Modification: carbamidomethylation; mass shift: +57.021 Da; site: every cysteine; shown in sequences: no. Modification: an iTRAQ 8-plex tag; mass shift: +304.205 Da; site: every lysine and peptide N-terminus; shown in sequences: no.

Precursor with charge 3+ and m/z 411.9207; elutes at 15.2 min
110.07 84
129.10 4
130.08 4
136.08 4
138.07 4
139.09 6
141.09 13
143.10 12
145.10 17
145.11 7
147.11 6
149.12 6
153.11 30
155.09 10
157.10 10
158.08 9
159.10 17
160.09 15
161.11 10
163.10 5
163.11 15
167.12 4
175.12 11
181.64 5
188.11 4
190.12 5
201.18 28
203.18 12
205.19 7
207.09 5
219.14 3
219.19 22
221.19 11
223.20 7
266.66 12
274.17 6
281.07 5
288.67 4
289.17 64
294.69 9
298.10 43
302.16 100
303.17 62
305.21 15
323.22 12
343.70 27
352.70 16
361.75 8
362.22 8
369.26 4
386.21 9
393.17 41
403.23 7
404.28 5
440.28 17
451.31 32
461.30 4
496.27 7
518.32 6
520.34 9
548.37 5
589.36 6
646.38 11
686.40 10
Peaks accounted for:
451.31: y1 +K
294.69: y2^2 +H
404.28: b1 +V
461.30: b2 +G
518.32: b3 +G
589.36: b4 +A
646.38: b5 +G
110.07: immonium H
305.21: whole tag
Peptide call: VGGAGHK
Certainty: 0.98
Formula: C40[13C]14H92N16[15N]2O14
Theoretical neutral mass: 1232.7451 Da
Mass error: -3.9 ppm
Explained intensity: 18%
Backbone bonds with an ion: 6 of 6
Order taken from the database: none

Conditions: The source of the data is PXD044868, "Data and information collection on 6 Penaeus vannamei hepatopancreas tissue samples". The sample derives from Penaeus vannamei. Sample details: material: hepatopancreas; treatment: white spot syndrome virus infection; time: 12 h post infection. Protease for the digest: trypsin. The experiment used Q Exactive HF as its mass spectrometer.